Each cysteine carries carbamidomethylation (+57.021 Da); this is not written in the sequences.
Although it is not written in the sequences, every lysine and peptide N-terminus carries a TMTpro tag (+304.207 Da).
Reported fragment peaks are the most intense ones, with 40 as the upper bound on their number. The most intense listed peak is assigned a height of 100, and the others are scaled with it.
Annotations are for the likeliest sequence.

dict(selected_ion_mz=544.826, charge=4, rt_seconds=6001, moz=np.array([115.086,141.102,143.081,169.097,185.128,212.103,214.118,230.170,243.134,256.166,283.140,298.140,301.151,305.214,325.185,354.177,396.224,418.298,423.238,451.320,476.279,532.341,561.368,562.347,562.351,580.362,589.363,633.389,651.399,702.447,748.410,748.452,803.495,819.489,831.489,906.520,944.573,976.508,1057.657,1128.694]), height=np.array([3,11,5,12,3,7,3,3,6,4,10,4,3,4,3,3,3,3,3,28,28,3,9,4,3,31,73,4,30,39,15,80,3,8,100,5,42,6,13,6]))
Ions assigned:
m/z 451.32: y_1 +K
m/z 580.36: y_2 +E
m/z 651.40: y_3 +A
m/z 748.45: y_4 +P
m/z 819.49: y_5 +A
m/z 906.52: y_6 +S
m/z 476.28: b_2 +GN
m/z 589.36: b_3 +L
m/z 702.45: b_4 +L
m/z 831.49: b_5 +E
m/z 944.57: b_6 +L
m/z 1057.66: b_7 +L
m/z 1128.69: b_8 +A
m/z 562.35: y_2-H2O
m/z 633.39: y_3-H2O
m/z 561.37: a_3
m/z 803.50: a_5
m/z 115.09: internal AA-CO
m/z 141.10: internal AP-CO
m/z 143.08: internal AA
m/z 169.10: internal AP
m/z 185.13: internal LA
m/z 214.12: internal AAA
m/z 243.13: internal LE
m/z 256.17: internal LAA
m/z 298.14: internal PAE
m/z 301.15: internal AAAS
m/z 305.21: whole tag
Call: GNLLELLAAASAPAEK
Confidence: 99%
Mods: only the fixed ones
Formula: C85[13C]14H168N20[15N]4O29
Calculated monoisotopic mass: 2175.2760 Da
Matched intensity: 90%
Cleavages seen: 13 of 15
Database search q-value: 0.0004
Neutral mass: 2175.275 Da

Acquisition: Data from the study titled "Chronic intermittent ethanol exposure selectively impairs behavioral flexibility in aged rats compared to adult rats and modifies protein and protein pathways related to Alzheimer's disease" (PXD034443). The specimen is from Rattus norvegicus. Recorded for this sample: material: hippocampus; time: young adult (8 weeks old at start); tmt mix: ethanol gavage and water gavage rats; fraction: 19. Proteins were cut into peptides with trypsin. Acquisition was done on Q Exactive HF.